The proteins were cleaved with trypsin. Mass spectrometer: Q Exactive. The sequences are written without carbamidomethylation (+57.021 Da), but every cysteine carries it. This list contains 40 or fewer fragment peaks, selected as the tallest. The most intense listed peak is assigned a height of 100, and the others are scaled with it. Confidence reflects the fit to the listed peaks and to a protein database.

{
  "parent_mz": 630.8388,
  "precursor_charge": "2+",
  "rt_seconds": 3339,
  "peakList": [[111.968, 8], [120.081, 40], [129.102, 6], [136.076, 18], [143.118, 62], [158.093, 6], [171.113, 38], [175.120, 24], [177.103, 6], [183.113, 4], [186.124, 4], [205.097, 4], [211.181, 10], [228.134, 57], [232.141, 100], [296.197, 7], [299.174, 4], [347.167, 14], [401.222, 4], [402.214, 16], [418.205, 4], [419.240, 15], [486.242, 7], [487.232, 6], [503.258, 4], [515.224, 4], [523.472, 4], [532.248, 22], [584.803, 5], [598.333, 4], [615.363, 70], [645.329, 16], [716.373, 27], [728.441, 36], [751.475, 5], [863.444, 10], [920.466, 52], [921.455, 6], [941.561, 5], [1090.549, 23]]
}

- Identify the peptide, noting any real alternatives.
  GIGLGFALNAN(deam)GR
ID confidence: near certain, 99%

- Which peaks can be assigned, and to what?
  120.08 F immonium, 143.12 a2, 158.09 y1-NH3, 171.11 b2, 175.12 y1, 177.10 internal GF-CO, 205.10 internal GF, 228.13 b3, 232.14 y2, 299.17 internal ALN, 347.17 y3, 418.21 y4, 515.22 y5-NH3, 532.25 y5, 598.33 b7-H2O, 645.33 y6, 716.37 y7, 863.44 y8, 920.47 y9, 1090.55 y11